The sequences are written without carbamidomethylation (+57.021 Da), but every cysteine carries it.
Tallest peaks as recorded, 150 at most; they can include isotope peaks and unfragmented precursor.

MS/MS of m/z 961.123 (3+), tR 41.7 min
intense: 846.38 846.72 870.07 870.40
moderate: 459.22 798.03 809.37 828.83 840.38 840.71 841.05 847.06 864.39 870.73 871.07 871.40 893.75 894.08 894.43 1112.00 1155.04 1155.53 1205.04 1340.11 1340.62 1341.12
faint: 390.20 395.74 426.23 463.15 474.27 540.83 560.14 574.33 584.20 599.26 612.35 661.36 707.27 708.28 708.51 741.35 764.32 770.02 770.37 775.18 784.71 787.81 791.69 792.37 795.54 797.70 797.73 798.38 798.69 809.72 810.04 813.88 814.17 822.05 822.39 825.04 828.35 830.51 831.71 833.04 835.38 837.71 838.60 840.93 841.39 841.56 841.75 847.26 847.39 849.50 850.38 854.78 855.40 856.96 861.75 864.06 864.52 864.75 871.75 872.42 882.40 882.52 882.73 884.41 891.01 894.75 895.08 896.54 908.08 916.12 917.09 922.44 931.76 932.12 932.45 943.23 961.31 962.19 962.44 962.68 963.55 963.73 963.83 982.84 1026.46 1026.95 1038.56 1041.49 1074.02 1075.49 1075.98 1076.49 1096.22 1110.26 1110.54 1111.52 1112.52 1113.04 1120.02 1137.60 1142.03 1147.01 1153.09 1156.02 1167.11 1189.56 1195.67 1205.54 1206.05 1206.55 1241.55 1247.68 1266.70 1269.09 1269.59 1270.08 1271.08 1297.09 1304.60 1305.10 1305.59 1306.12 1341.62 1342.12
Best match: CCAADDKEGCFVLEGPKLVASTQAALA, 0.90
Modified residues: only the fixed ones
Elemental formula: C121H197N33O42S3
Calculated monoisotopic mass: 2880.3456 Da
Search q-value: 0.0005
Precursor neutral mass: 2880.347 Da
Order not fixed by the main ion series: C1-A4, D5-C10, F11-V12, L13-V19, L26-A27
Identified fragments:
* 463.15 = b4
* 574.33 = y6
* 584.20 = b10++
* 661.36 = y7
* 707.27 = b12++
* 849.50 = y17-NH3++
* 1075.49 = b19++
* 1075.98 = b19++ iso1
* 1076.49 = b19++ iso2
* 1205.04 = b22++
* 1205.54 = b22++ iso1
* 1206.05 = b22++ iso2
* 1206.55 = b22++ iso3
* 1269.09 = b23++
* 1269.59 = b23++ iso1
* 1304.60 = b24++
* 1305.10 = b24++ iso1
* 1340.11 = b25++
* 1340.62 = b25++ iso1
* 1341.12 = b25++ iso2
* 1341.62 = b25++ iso3

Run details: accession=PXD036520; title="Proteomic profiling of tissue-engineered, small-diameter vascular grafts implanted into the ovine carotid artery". Sample origin: Ovis aries. The sample was digested using trypsin. Source instrument: timsTOF Pro.